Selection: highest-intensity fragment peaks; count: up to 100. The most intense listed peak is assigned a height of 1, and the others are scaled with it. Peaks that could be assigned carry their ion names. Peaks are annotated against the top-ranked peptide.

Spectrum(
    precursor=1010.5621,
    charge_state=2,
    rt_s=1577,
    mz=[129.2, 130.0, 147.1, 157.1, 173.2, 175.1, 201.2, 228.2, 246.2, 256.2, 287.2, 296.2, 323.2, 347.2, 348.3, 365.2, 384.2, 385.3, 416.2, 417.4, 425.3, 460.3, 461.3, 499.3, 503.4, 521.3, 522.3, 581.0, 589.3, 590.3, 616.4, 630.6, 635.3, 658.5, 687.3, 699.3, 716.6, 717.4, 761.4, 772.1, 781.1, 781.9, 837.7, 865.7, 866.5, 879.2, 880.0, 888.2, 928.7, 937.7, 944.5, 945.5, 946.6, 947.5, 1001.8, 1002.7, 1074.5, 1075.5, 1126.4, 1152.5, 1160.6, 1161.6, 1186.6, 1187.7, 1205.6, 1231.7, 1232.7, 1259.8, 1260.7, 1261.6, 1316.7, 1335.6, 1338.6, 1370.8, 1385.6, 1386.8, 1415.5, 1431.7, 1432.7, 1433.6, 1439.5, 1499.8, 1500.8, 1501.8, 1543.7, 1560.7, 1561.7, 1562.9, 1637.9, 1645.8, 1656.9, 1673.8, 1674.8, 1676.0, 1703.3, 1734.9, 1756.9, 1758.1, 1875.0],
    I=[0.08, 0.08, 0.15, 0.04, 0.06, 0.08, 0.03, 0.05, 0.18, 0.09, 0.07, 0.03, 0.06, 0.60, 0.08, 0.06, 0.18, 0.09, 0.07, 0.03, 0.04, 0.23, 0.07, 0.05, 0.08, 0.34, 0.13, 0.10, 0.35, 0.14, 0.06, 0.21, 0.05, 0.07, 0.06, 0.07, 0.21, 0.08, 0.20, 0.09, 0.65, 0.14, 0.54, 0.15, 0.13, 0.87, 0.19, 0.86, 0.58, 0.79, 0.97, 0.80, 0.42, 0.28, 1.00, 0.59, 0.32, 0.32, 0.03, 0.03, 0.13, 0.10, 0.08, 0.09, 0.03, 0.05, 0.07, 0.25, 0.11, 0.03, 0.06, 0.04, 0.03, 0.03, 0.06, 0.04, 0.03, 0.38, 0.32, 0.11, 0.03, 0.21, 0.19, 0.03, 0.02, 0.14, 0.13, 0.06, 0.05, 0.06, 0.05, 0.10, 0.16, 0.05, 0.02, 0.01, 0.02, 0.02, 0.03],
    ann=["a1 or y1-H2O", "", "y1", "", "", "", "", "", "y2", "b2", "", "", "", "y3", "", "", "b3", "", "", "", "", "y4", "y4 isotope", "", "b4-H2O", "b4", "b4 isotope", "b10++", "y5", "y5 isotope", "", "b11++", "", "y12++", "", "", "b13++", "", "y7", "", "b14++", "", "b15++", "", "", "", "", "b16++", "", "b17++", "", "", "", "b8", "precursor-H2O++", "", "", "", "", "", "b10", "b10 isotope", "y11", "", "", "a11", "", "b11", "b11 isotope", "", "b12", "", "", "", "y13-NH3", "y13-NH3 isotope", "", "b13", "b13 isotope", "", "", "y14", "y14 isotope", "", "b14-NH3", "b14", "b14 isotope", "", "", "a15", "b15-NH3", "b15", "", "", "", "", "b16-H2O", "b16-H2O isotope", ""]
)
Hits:
  RVKHPSEIVNVGDEITVK 99%
Elemental formula: C88H150N26O28
Bonds covered: 14 of 17
Precursor neutral mass: 2019.110 Da

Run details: Digestion enzyme: trypsin. Mass spectrometer: Orbitrap Fusion. Fragmentation method: HCD. Fragments were measured at unit resolution, so match them within 0.5 m/z.